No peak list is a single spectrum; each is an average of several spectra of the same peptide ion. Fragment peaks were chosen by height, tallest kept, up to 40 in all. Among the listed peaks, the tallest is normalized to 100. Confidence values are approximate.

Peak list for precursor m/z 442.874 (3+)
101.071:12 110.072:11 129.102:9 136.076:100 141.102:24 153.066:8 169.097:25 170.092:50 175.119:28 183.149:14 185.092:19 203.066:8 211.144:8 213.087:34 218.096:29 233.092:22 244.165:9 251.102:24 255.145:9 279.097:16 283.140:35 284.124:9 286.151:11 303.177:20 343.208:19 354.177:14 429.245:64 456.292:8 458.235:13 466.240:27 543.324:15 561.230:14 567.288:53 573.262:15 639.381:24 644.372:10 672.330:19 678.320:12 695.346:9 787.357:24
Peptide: YDPANAQTYQR
Match probability: 99%
PTMs: none
Elemental formula: C57H83N17O20
Calculated mass: 1325.6000 Da
Share of listed intensity explained: 44%
Cleavages seen: 7 of 10
Stretches of unproven order: Y1-D2, P3-N5
Ions assigned:
136.076: Y immonium
567.288: y4
283.140: internal PAN
175.119: y1
466.240: y3
251.102: a2
303.177: y2
279.097: b2
354.177: internal PANA
561.230: b5
678.320: y5-NH3
101.071: Q immonium
286.151: y2-NH3
284.124: internal DPA
695.346: y5

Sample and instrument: The specimen is from Escherichia coli. The fragmentation method was HCD.